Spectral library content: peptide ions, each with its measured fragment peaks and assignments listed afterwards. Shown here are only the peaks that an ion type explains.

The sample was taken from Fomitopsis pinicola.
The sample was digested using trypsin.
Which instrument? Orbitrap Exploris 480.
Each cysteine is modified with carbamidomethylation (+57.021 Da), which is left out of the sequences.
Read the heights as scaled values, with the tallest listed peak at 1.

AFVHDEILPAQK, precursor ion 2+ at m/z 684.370
120.081 (0.30)[immonium F] 129.102 (0.40)[y1-H2O+] 147.113 (0.29)[y1+] 219.114 (0.50)[b2+]
257.162 (0.21)[y2-H2O+] 258.145 (0.22)[y2-NH3+] 297.156 (0.27)[int PAQ] 443.261 (1.00)[y4+]
525.784 (0.50)[y9++] 699.320 (0.38)[b6+] 812.394 (0.45)[b7+] 913.497 (0.41)[y8+]
925.485 (0.51)[b8+] 1050.558 (0.23)[y9+]
Confidence in the match: 99%

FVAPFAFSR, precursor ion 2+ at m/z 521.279
120.081 (0.96)[immonium F] 175.119 (0.26)[y1+] 219.149 (0.83)[a2+] 247.144 (0.51)[b2+]
316.163 (0.11)[int APF] 362.693 (0.26)[y6++] 480.256 (0.25)[y4+] 627.325 (0.25)[y5+]
724.376 (0.63)[y6+] 780.403 (1.00)[b7+] 795.416 (0.58)[y7+]
Confidence in the match: 99%

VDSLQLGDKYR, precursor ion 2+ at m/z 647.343
173.129 (0.21)[int SL-CO] 175.119 (0.20)[y1+] 187.108 (0.15)[a2+] 201.124 (0.13)[int SL]
215.102 (0.45)[b2+] 242.151 (0.17)[int LQ] 284.124 (0.37)[b3-H2O+] 298.139 (0.09)[int DSL-H2O]
302.135 (0.59)[b3+] 316.152 (0.09)[int DSL] 329.182 (0.06)[int SLQ] 338.182 (0.06)[y2+]
397.204 (0.10)[b4-H2O+] 431.234 (0.09)[y7-H2O++] 431.728 (0.19)[y7-NH3++] 466.278 (0.41)[y3+]
496.778 (0.09)[y8++] 540.296 (0.22)[y9++] 543.275 (0.07)[b5+] 597.811 (0.15)[y10++]
638.325 (0.90)[y5+] 751.410 (1.00)[y6+] 861.466 (0.11)[y7-H2O+] 862.446 (0.24)[y7-NH3+]
879.467 (0.81)[y7+] 992.560 (0.18)[y8+] 1079.582 (0.23)[y9+] 1194.612 (0.16)[y10+]
Confidence in the match: 99%

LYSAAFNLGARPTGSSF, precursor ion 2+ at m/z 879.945
120.081 (0.26)[immonium F] 136.075 (0.83)[immonium Y] 159.077 (0.22)[int SA] 230.113 (0.28)[int SAA]
249.160 (1.00)[a2+] 262.119 (0.15)[int FN] 277.155 (0.49)[b2+] 346.174 (0.31)[b3-H2O+]
364.188 (0.18)[b3+] 595.269 (0.29)[y6+] 751.367 (0.20)[y7+] 822.413 (0.17)[y8+]
992.516 (0.55)[y10+] 1089.543 (0.16)[y11-NH3+] 1106.553 (0.92)[y11+] 1253.626 (0.88)[y12+]
1324.658 (0.57)[y13+] 1395.692 (0.24)[y14+] 1482.732 (0.65)[y15+]
Confidence in the match: 99%